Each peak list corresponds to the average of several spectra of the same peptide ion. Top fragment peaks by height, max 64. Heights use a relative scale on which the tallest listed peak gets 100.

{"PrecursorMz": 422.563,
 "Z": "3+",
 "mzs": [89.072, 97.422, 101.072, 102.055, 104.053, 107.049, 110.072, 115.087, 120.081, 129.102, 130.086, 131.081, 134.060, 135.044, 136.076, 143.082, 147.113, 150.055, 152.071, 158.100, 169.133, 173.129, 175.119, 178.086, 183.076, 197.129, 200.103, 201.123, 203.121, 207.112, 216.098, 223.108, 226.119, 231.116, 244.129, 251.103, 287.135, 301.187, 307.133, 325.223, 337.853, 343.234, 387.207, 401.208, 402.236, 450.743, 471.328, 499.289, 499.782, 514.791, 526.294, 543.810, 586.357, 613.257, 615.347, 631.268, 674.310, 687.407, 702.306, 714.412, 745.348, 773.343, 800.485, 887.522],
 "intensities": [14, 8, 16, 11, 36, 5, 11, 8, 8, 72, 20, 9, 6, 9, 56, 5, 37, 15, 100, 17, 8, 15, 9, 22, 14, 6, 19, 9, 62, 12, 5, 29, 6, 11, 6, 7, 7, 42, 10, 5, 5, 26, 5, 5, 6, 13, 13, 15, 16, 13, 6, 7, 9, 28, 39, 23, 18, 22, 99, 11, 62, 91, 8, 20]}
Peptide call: Y[Oxidation]AQSLTDKPVK
Confidence: confident, 99%
Chemical formula: C56H92N14O19
Calculated mass: 1264.6663 Da
Explained intensity: 37%
Cleavages seen: 9 of 10
Taxon: Escherichia coli
Peaks accounted for:
152.071 a1
129.102 y1-H2O
136.076 Y immonium
147.113 y1
223.108 a2
343.234 y3
687.407 y6
887.522 y8
130.086 y1-NH3
499.782 y9-NH3²⁺
101.072 Q immonium
499.289 y9-H2O²⁺
471.328 y4
586.357 y5
800.485 y7
251.103 b2
543.810 y10²⁺
287.135 int(AQS)
325.223 y3-H2O

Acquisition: Organism: Escherichia coli. Fragmentation: HCD.